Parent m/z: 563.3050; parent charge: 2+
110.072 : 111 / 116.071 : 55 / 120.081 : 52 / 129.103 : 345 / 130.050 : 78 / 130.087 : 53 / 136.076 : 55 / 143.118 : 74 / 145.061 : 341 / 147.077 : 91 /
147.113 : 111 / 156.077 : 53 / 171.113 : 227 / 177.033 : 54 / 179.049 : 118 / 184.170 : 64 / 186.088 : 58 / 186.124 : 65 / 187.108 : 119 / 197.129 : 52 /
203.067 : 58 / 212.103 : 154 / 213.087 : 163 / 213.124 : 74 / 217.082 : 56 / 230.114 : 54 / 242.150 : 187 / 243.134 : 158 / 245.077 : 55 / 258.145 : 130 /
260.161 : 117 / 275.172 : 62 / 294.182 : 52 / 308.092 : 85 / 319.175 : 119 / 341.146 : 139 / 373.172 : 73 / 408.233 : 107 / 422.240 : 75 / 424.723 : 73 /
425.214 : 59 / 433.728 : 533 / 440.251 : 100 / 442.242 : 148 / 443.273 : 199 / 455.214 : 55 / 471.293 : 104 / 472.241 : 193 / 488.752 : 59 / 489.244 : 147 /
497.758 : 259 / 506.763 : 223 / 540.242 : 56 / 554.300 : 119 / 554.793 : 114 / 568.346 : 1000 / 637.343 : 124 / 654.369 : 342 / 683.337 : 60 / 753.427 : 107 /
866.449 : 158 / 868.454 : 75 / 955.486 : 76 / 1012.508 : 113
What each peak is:
b8++: 433.73
b6+: 654.37
b9++: 497.76
b4+: 443.27
y4+: 472.24
y2-H2O+: 242.15
y2-NH3+: 243.13
b8+: 866.45
b9-NH3++: 489.24
int(PDQ): 341.15
b6-NH3+: 637.34
b6-NH3++: 319.18
parent-H2O++: 554.30
y2+: 260.16
parent-NH3++: 554.79
y8+: 868.45
b8-H2O++: 424.72
y6+: 683.34
b9-H2O++: 488.75
b8-NH3++: 425.21
y4-NH3+: 455.21
Proposed peptide: RTGKPNPDQL [98%]
Calculated monoisotopic mass: 1124.5938 Da | Mass error: +1.4 ppm | Cleavages seen: 5 of 9 | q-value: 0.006 | Source protein: 3-hydroxyanthranilate 3,4-dioxygenase (Haao, Q78JT3) | Position in protein: 155-164 | Species: Mus musculus | Neutral mass: 1124.595 Da | Residues whose order the peaks leave open: R1-T2, G3-K4, P5-N6, P7-D8

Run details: Sample organism: Mus musculus. Protease treatment was omitted before the peptides were measured. Precursors were fragmented using HCD.